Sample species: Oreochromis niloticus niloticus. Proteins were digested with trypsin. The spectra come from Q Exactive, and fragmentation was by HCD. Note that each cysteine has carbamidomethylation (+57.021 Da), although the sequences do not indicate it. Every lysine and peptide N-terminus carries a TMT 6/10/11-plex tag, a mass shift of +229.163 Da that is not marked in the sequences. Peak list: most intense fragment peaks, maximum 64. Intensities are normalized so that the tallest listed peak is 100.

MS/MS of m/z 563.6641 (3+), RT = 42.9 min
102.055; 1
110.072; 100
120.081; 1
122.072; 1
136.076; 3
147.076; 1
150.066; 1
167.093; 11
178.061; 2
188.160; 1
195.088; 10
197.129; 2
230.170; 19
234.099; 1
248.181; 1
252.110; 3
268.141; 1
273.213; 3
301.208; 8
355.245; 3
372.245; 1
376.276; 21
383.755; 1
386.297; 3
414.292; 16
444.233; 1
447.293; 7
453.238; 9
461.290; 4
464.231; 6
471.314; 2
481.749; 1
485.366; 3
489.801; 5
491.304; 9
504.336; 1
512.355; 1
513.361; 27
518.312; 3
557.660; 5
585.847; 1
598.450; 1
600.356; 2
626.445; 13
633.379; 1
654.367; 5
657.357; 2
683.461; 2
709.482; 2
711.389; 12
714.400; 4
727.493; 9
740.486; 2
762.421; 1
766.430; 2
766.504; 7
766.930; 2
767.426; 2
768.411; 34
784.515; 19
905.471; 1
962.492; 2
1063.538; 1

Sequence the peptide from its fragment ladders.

A neutral mass of 1687.970 Da follows from the precursor at m/z 563.6641 with charge 3+.

The y ladder begins at 19.018 (water plus a proton) and is read from the C-terminus:
y1 376.276: +357.258 = K(+229.16)
y2 491.304: +115.028 = D
y3 654.367: +163.063 = Y
y4 711.389: +57.022 = G
y5 768.411: +57.022 = G
y6 905.471: +137.060 = H
y7 962.492: +57.021 = G
y8 1063.538: +101.046 = T
Remaining mass between the last y ion and MH+: 625.44 = unidentified residues

The b series is read from the N-terminus and starts from a proton (1.007):
b1 301.208: +300.201 = A with the terminal +229.16
b2 414.292: +113.084 = L/I
b3 513.361: +99.069 = V
b4 626.445: +113.084 = L/I
b5 727.493: +101.048 = T
b6 784.515: +57.022 = G

ALVLTGHGGYDK matches; calculated mass 1687.966 Da. The ladders do not distinguish L from I.

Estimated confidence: very strong, 99%
Ions assigned:
m/z 376.276: y1
m/z 491.304: y2
m/z 654.367: y3
m/z 711.389: y4
m/z 768.411: y5
m/z 905.471: y6
m/z 453.238: y6++
m/z 962.492: y7
m/z 481.749: y7++
m/z 1063.538: y8
m/z 301.208: b1
m/z 414.292: b2
m/z 513.361: b3
m/z 626.445: b4
m/z 727.493: b5
m/z 784.515: b6
m/z 461.290: b7++
m/z 489.801: b8++
m/z 518.312: b9++
m/z 657.357: b11++
m/z 444.233: y6-H2O++
m/z 709.482: b5-H2O
m/z 766.504: b6-H2O
m/z 273.213: a1
m/z 386.297: a2
m/z 485.366: a3
m/z 598.450: a4
m/z 557.660: prec-H2O+++
m/z 167.093: int. GH-CO
m/z 195.088: int. GH
m/z 252.110: int. GHG
m/z 110.072: immonium H
m/z 136.076: immonium Y
m/z 230.170: whole tag
Apparently also in the isolation window: AAVENLTEEQK (3+), giving b2 372.245, b3 471.314, y2 504.336, b4 600.356, y3 633.379, b5 714.400, y4 762.421